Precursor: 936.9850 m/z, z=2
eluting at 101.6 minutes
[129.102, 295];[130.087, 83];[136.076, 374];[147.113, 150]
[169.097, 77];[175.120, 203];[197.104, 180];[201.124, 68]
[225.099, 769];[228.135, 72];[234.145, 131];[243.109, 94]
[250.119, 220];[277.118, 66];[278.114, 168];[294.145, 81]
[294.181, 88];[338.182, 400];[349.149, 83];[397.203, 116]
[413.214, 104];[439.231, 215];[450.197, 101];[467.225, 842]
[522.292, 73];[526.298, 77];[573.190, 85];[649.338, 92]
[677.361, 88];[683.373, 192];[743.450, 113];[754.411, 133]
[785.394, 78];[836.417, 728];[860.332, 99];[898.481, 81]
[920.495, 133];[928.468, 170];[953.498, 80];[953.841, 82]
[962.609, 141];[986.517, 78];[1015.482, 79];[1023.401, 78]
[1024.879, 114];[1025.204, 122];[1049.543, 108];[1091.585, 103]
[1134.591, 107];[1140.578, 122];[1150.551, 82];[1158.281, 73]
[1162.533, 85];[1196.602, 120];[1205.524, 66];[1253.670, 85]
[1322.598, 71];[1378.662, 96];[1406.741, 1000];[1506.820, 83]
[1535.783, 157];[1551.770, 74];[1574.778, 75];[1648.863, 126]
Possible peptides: no reliable match
Observed mass: 1871.955 Da

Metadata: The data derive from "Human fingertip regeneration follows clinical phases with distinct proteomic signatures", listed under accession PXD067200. Sample organism: Homo sapiens. Sample conditions: material: wound fluid; clinical group: fingertip amputation wound; treatment: silicone finger cap. The digestion used trypsin. Acquisition was done on Q Exactive HF.